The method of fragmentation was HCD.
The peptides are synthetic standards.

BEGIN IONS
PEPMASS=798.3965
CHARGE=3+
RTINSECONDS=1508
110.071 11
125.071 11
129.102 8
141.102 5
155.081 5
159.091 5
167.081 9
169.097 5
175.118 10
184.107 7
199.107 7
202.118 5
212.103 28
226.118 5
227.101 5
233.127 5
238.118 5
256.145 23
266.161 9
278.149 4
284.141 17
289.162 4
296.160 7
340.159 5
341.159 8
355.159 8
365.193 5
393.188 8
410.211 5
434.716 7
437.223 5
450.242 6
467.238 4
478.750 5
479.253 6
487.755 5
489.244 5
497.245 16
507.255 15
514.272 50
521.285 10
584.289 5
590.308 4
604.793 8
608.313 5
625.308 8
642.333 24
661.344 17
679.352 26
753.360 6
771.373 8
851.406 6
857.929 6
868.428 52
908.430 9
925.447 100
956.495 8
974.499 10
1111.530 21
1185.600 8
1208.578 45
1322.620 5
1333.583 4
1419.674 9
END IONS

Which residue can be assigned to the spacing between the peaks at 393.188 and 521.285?
Difference 128.097, in line with lysine (K) (residue mass 128.095).

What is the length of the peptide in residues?
Number of residues: 22.

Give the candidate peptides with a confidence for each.
APSHKGTPPTPNPWGPEQPQNR (confidence 99%)

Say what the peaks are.
110.071 immonium H | 141.102 a2 | 155.081 internal-GP | 159.091 immonium W | 169.097 b2 | 175.118 y1 | 184.107 internal-PN-CO | 199.107 internal-TP | 212.103 internal-PN | 226.118 internal-QP | 227.101 internal-PE | 238.118 b3-H2O | 256.145 internal-PW-CO | 266.161 internal-HK | 278.149 internal-TPP-H2O | 284.141 internal-PW | 289.162 y2 | 296.160 internal-TPP | 340.159 internal-PQN | 341.159 internal-PWG | 355.159 internal-PEQ | 365.193 a4 | 393.188 b4 | 410.211 internal-SHKG | 434.716 y7++ | 450.242 internal-PSHK | 478.750 b10-H2O++ | 487.755 b10++ | 497.245 y4-NH3 | 507.255 internal-PPTPN | 514.272 y4 | 521.285 b5 | 604.793 y10++ | 608.313 internal-PSHKGT | 625.308 y5-NH3 | 642.333 y5 | 661.344 b7-H2O | 679.352 b7 | 753.360 y6-H2O | 771.373 y6 | 851.406 y7-NH3 | 868.428 y7 | 925.447 y8 | 956.495 b10-H2O | 974.499 b10 | 1111.530 y9 | 1185.600 b12 | 1208.578 y10 | 1322.620 y11 | 1419.674 y12

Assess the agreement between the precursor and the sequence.
The computed m/z is 798.3964; the error is therefore +0.2 ppm.

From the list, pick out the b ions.
b2, b4, b5, b7, b10 and b12.